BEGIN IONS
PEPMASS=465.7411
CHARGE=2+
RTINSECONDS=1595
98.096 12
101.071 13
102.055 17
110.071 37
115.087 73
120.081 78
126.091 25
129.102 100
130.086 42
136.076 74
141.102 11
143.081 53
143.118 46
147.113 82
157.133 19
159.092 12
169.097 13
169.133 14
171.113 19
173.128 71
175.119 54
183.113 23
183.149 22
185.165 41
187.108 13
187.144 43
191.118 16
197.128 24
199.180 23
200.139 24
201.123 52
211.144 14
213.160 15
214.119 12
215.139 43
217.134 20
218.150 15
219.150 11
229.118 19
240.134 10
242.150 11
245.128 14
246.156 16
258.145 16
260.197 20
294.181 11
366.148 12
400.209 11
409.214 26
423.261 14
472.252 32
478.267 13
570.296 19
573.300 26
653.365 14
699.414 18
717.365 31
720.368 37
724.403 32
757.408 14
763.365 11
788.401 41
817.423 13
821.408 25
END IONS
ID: AAAFM[+15.9949]YIK
Estimated confidence: near certain
Intensity explained: 41% | Observed mass: 929.468 Da
Peaks accounted for:
a2	115.09
imm F	120.08
y1-18	129.10
y1-17	130.09
imm Y	136.08
b2	143.08
y1	147.11
b3	214.12
y2	260.20
int. AFM[+15.9949]	366.15
y3	423.26
y4	570.30
y5-64	653.37
y5	717.37
b7-64	720.37
y6-64	724.40
y6	788.40

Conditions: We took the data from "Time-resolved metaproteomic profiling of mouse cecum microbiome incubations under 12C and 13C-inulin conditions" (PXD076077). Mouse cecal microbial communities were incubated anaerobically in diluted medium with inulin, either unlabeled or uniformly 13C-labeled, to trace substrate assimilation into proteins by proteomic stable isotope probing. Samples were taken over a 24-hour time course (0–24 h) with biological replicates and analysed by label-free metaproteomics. Cleaved with trypsin. Instrument: Orbitrap Fusion; fragmentation: HCD.